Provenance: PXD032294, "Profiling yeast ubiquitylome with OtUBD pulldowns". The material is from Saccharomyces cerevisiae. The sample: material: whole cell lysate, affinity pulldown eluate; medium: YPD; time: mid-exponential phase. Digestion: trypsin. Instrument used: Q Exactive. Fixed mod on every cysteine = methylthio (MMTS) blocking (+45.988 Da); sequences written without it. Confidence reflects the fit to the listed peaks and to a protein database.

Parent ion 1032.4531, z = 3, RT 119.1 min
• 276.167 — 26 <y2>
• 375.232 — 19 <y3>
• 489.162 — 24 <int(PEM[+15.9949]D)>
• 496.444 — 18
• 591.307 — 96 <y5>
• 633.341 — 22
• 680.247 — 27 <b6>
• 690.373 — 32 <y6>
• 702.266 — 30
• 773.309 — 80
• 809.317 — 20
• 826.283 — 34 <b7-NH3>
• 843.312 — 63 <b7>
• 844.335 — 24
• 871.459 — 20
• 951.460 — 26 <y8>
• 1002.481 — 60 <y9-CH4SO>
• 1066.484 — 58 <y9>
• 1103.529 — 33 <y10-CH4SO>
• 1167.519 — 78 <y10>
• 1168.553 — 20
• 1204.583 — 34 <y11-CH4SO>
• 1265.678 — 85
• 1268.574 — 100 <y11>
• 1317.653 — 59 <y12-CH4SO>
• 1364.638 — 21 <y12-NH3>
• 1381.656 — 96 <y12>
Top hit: YSGNEEYPEM[+15.9949]DVNAVLTTDNM[+15.9949]VSEVTR
Conf.: 90%
Lower-ranked matches: nothing close
Mods: oxidation on M10 and oxidation on M21 | Chemical formula: C128H199N33O52S2 | Monoisotopic mass: 3094.3383 Da | Share of listed intensity explained: 73% | Backbone bonds with an ion: 11 of 26 | Protein match: 2-dehydropantoate 2-reductase (PAN5, P38787) | Residues: 278-304